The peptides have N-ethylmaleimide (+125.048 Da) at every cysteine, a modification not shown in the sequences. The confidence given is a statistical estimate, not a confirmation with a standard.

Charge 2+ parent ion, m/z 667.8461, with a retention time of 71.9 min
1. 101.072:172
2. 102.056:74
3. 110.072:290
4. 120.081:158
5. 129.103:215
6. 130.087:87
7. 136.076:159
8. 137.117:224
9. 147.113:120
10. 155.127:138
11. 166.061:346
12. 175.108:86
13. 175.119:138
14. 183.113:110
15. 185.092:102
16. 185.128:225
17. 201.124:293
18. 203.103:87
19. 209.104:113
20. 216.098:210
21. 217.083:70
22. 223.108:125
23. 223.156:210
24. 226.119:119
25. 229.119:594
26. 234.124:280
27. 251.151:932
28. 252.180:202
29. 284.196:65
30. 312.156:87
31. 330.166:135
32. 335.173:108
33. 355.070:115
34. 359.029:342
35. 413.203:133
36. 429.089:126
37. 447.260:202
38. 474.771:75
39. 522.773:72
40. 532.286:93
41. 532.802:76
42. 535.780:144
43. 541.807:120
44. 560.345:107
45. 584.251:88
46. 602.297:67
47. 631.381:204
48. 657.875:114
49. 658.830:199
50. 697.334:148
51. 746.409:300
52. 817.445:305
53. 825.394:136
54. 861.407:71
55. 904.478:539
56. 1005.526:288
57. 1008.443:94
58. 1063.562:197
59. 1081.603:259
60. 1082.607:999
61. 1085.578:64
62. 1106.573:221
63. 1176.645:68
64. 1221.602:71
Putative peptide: LDTTSADAIYVR(+10) (0.99)
Modifications: a heavy SILAC label on R12; Elemental formula: C51[13C]6H93N11[15N]4O21; Calculated mass: 1333.6753 Da; Precursor mass error: +1.7 ppm; Backbone bonds with an ion: 11 of 11; Protein: RE69804p (Tpr2, Q8IGL2); Residues the ladder does not order: none
Peak annotations: immonium Y 136.076, y1 185.128, a2 201.124, b2 229.119, y2 284.196, b3-H2O 312.156, b3 330.166, b4-H2O 413.203, y3 447.260, y4 560.345, y11-H2O(2+) 602.297, y5 631.381, y6 746.409, y7 817.445, y8 904.478, y9 1005.526, y10 1106.573, y11 1221.602

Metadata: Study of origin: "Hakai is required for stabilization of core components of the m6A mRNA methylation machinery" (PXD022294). Sampled organism(s): Drosophila melanogaster. Sample conditions: strain: S2R+; material: cells; silac mix: Hakai knockdown (heavy) vs lacZ control knockdown (light), forward. Proteins were subjected to digestion with trypsin. Run on Q Exactive Plus, fragmented with HCD.